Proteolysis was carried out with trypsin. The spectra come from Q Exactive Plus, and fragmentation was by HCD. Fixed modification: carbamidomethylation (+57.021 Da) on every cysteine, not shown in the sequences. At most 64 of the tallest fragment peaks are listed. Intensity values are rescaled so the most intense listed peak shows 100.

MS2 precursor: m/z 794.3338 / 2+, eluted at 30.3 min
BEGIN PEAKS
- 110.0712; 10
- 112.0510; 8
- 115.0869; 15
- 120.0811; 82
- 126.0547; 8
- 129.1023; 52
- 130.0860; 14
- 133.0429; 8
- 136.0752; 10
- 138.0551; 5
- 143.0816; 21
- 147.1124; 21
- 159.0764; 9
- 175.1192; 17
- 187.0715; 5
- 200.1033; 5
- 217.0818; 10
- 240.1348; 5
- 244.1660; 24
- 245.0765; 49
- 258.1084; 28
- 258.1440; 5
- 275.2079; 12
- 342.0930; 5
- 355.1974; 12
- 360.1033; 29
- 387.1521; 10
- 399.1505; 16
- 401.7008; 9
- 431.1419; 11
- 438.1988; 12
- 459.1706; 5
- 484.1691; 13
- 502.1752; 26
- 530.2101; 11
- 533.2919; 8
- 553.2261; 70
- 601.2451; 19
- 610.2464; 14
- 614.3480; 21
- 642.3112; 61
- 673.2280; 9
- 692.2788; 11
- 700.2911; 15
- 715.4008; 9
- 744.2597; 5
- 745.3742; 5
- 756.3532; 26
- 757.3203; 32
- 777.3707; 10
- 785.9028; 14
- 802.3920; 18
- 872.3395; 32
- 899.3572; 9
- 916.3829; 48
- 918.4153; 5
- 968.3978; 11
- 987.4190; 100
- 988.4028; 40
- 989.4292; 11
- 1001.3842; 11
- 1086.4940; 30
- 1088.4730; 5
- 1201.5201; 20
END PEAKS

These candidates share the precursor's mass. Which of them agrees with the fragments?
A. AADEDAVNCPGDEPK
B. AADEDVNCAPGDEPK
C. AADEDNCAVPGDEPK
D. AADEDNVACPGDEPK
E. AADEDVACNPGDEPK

E, peptide AADEDVACNPGDEPK. How many b and y ions match? 10 for A, 11 for B, 9 for C, 9 for D and 13 for E.

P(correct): 99%
Assignments: [(987.4190, "y9"), (642.3112, "y6"), (129.1023, "y1-H2O"), (916.3829, "y8"), (1086.4940, "y10"), (360.1033, "int DED"), (258.1084, "b3"), (502.1752, "b5"), (756.3532, "y7"), (244.1660, "y2"), (143.0816, "b2"), (147.1124, "y1"), (1201.5201, "y11"), (601.2451, "b6"), (399.1505, "int PGDE"), (115.0869, "a2"), (130.0860, "y1-NH3"), (484.1691, "b5-H2O"), (355.1974, "y3-H2O"), (431.1419, "int ADED"), (387.1521, "b4"), (899.3572, "y8-NH3"), (133.0429, "C(cam) immonium"), (459.1706, "int DEDV"), (342.0930, "int DED-H2O")]